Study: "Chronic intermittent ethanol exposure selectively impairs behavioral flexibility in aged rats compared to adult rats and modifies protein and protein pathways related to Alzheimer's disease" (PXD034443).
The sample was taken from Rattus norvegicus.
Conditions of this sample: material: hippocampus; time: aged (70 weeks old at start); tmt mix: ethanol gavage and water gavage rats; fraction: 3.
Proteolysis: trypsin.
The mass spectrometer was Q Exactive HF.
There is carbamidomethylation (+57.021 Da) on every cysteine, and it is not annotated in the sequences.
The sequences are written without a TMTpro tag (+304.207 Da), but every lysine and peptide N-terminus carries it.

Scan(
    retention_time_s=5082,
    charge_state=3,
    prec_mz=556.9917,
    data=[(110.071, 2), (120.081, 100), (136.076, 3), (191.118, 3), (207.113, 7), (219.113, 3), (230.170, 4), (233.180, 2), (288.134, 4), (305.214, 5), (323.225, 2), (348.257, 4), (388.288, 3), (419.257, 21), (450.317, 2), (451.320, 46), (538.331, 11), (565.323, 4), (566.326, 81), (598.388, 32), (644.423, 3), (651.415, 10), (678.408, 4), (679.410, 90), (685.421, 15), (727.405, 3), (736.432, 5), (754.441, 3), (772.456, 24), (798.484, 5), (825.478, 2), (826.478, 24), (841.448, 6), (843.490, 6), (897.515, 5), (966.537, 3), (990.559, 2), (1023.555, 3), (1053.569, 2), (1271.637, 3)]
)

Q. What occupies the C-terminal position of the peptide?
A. Residue: lysine (K).

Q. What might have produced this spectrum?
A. NFLFASSFK 0.99

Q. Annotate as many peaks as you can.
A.
- 120.081: F immonium
- 191.118: internal FA-CO
- 219.113: internal FA
- 305.214: whole tag
- 419.257: b1
- 451.320: y1
- 538.331: a2
- 566.326: b2
- 598.388: y2
- 651.415: a3
- 679.410: b3
- 685.421: y3
- 754.441: y4-H2O
- 772.456: y4
- 798.484: a4
- 825.478: y5-H2O
- 826.478: b4
- 843.490: y5
- 897.515: b5
- 966.537: b6-H2O
- 990.559: y6
- 1053.569: b7-H2O

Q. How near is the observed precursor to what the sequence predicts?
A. 0.0 ppm, based on a calculated m/z of 556.9917.

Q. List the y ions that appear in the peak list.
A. y1, y2, y3, y4, y5 and y6.

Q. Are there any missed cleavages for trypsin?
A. No missed cleavages.

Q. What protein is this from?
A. Leucine-rich glioma-inactivated protein 1 (Lgi1, Q8K4Y5), residues 534 to 542.